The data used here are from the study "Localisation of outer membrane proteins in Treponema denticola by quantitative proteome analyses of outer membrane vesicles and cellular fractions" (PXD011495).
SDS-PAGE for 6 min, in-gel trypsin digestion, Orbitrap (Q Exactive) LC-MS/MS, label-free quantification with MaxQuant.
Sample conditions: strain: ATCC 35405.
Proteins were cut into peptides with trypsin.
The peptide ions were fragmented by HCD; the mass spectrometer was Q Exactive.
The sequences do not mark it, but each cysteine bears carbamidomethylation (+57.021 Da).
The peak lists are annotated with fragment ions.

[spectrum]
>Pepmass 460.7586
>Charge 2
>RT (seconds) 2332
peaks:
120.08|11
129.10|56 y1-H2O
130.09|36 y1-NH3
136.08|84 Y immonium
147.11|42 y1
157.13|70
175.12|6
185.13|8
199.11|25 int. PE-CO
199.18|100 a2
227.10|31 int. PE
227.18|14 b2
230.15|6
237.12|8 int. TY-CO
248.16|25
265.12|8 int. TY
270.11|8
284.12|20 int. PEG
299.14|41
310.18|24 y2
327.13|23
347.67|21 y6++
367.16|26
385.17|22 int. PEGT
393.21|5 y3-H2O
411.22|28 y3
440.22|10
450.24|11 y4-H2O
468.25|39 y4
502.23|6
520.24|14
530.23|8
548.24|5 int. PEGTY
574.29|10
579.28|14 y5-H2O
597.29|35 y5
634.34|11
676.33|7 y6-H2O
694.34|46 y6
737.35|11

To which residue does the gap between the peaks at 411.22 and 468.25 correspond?
Observed 57.03, residue mass 57.02, matched to glycine (G).

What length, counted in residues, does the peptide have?
Peptide length = 8 residues.

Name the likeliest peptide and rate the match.
LLPEGTYK - firm

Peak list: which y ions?
y1, y2, y3, y4, y5 and y6.